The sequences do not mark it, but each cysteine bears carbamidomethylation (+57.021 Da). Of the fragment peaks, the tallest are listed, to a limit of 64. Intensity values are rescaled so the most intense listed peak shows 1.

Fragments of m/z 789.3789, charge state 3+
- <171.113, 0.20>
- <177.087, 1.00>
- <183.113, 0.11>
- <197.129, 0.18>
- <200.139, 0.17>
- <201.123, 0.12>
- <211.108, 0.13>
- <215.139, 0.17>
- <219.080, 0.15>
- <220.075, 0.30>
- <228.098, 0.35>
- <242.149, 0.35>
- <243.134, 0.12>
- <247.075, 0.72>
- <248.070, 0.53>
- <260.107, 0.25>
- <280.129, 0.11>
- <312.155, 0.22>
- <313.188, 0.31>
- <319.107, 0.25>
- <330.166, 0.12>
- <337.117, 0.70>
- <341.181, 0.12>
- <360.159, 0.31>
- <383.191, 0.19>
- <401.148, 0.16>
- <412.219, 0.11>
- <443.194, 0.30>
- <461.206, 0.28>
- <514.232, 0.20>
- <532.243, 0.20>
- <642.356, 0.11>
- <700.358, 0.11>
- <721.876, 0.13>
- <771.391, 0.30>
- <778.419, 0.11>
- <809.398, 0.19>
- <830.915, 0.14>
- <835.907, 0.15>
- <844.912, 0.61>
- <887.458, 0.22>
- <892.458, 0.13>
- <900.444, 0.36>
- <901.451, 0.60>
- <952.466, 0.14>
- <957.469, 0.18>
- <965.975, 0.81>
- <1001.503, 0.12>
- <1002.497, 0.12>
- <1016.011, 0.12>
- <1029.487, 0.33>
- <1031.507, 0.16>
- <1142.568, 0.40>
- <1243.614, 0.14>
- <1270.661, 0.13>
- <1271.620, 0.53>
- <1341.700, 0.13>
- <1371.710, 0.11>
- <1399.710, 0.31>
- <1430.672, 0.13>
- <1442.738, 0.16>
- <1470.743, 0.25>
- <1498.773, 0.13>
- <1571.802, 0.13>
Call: MDLTAKELEEERATALEVCSA - secure, 99%
PTMs: only the fixed ones | Molecular formula: C97H164N26O38S2 | Calculated mass: 2365.1141 Da | Precursor mass error: +0.3 ppm | Intensity explained: 55% | Bonds covered: 11 of 20 | Order not fixed by the main ion series: M1-D2, K6-E9, E10-T14, S20-A21
Explained peaks: 177.087 [y2]; 337.117 [y3]; 247.075 [b2]; 360.159 [b3]; 461.206 [b4]; 532.243 [b5]; 1031.507 [b9]; 809.398 [b14²⁺]; 844.912 [b15²⁺]; 901.451 [b16²⁺]; 965.975 [b17²⁺]; 319.107 [y3-H2O]; 443.194 [b4-H2O]; 514.232 [b5-H2O]; 835.907 [b15-H2O²⁺]; 957.469 [b17-NH3²⁺]; 219.080 [a2]; 197.129 [internal LT-H2O]; 200.139 [internal AK]; 215.139 [internal LT]; 220.075 [internal CS-CO]; 243.134 [internal EL]; 248.070 [internal CS]; 260.107 [internal VC]; 312.155 [internal DLT-H2O]; 330.166 [internal DLT]

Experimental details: Sample source (organism): Dreissena polymorpha. The digest was prepared with trypsin. Instrument: Q Exactive HF.